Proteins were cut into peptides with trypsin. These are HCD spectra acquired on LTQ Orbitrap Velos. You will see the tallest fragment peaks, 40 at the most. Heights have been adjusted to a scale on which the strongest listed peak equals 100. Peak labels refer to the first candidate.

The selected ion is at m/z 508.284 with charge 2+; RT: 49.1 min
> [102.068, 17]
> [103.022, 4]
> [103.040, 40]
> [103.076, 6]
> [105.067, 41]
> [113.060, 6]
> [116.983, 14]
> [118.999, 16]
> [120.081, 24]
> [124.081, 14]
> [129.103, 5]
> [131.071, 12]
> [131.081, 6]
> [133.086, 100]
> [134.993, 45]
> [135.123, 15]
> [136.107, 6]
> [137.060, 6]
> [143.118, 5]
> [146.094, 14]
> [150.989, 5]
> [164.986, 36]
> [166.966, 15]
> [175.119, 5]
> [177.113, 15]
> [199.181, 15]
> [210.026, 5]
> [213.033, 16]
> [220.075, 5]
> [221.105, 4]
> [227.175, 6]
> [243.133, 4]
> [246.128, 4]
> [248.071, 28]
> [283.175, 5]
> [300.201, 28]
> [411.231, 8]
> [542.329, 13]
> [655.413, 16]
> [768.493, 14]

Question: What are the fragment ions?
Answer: 300.201 y2; 542.329 y4; 655.413 y5; 768.493 y6; 248.071 b2; 135.123 y1-H2O; 136.107 y1-NH3; 283.175 y2-NH3; 411.231 y3-H2O; 220.075 a2; 120.081 immonium F

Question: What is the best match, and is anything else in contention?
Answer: SC(+57.02)IILEFK(+6.02) (secure, 99%)

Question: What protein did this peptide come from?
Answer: Cleavage and polyadenylation specificity factor subunit 3 (Cpsf3, Q9QXK7), residues 26 to 33.

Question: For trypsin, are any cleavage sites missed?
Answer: No.